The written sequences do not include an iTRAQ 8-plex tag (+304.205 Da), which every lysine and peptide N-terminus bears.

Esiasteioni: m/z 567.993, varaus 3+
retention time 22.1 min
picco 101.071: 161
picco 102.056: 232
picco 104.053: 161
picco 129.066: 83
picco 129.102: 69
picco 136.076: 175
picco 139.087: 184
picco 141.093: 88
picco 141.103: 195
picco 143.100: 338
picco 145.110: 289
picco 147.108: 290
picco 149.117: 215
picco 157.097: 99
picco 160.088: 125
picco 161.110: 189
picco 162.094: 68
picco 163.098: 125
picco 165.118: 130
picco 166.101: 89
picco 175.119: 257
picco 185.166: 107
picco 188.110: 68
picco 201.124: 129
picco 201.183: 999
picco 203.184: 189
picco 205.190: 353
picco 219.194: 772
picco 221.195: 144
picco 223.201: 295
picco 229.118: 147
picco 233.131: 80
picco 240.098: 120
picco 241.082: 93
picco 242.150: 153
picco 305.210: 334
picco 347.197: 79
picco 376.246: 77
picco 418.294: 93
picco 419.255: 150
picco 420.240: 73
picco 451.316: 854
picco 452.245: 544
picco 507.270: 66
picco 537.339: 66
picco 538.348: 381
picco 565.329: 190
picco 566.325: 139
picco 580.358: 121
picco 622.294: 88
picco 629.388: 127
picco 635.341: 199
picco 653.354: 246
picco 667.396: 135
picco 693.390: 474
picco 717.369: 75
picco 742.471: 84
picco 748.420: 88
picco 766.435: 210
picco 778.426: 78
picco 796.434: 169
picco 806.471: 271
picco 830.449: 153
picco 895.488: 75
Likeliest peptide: NFSIVEQEK [90%] / M(ox)LQLVEESK with an M+1 precursor [5%]
PTMs: only the fixed ones; Formula: C62[13C]14H124N18[15N]2O23; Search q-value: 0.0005; Source protein: Beta-enolase (A0A3Q1F5M0); Neutral mass: 1700.957 Da
Fragment annotation, assuming the first:
picco 101.071: 161 (Q immonium)
picco 102.056: 232 (E immonium)
picco 104.053: 161 (unknown)
picco 129.066: 83 (unknown)
picco 129.102: 69 (unknown)
picco 136.076: 175 (unknown)
picco 139.087: 184 (unknown)
picco 141.093: 88 (unknown)
picco 141.103: 195 (unknown)
picco 143.100: 338 (unknown)
picco 145.110: 289 (unknown)
picco 147.108: 290 (unknown)
picco 149.117: 215 (unknown)
picco 157.097: 99 (unknown)
picco 160.088: 125 (unknown)
picco 161.110: 189 (unknown)
picco 162.094: 68 (unknown)
picco 163.098: 125 (unknown)
picco 165.118: 130 (unknown)
picco 166.101: 89 (unknown)
picco 175.119: 257 (unknown)
picco 185.166: 107 (unknown)
picco 188.110: 68 (unknown)
picco 201.124: 129 (unknown)
picco 201.183: 999 (unknown)
picco 203.184: 189 (unknown)
picco 205.190: 353 (unknown)
picco 219.194: 772 (unknown)
picco 221.195: 144 (unknown)
picco 223.201: 295 (unknown)
picco 229.118: 147 (unknown)
picco 233.131: 80 (unknown)
picco 240.098: 120 (unknown)
picco 241.082: 93 (unknown)
picco 242.150: 153 (unknown)
picco 305.210: 334 (tag ion)
picco 347.197: 79 (unknown)
picco 376.246: 77 (unknown)
picco 418.294: 93 (unknown)
picco 419.255: 150 (b1)
picco 420.240: 73 (unknown)
picco 451.316: 854 (y1)
picco 452.245: 544 (unknown)
picco 507.270: 66 (unknown)
picco 537.339: 66 (unknown)
picco 538.348: 381 (unknown)
picco 565.329: 190 (unknown)
picco 566.325: 139 (b2)
picco 580.358: 121 (y2)
picco 622.294: 88 (unknown)
picco 629.388: 127 (unknown)
picco 635.341: 199 (b3-H2O)
picco 653.354: 246 (b3)
picco 667.396: 135 (unknown)
picco 693.390: 474 (unknown)
picco 717.369: 75 (unknown)
picco 742.471: 84 (unknown)
picco 748.420: 88 (b4-H2O)
picco 766.435: 210 (b4)
picco 778.426: 78 (unknown)
picco 796.434: 169 (unknown)
picco 806.471: 271 (unknown)
picco 830.449: 153 (unknown)
picco 895.488: 75 (unknown)

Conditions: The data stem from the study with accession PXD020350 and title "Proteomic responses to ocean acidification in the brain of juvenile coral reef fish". The sample derives from Acanthochromis polyacanthus. Sample conditions: material: whole brain; time: juvenile, 5 weeks old; extract: protein, tryptic peptides, SCX fractionated; mixed channels: control and elevated CO2 (short-term, long-term, inter-generational) for sensitive and tolerant parental phenotypes. Digest: trypsin. The peptides were measured on Q Exactive HF.